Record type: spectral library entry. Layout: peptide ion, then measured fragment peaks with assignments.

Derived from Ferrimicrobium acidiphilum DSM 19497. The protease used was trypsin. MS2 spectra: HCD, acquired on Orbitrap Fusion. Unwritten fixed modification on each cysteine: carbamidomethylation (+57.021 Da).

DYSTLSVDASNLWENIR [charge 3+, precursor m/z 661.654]
159.092 8.8 <W immonium>
163.270 5.4
173.394 100.0
175.118 6.3 <y1>
220.484 6.1
251.103 27.8 <a2>
279.099 9.3 <b2>
280.195 7.2
366.130 6.0 <b3>
402.245 6.8 <y3>
472.746 8.2 <y7 2+>
480.153 7.3
531.290 26.0 <y4>
551.637 6.8
695.385 10.8
717.370 67.8 <y5>
718.364 18.2
785.395 6.3
830.450 9.9 <y6>
938.533 7.3
1031.536 9.5 <y8>
1217.593 16.0 <y10>
Confidence in the match: 0.99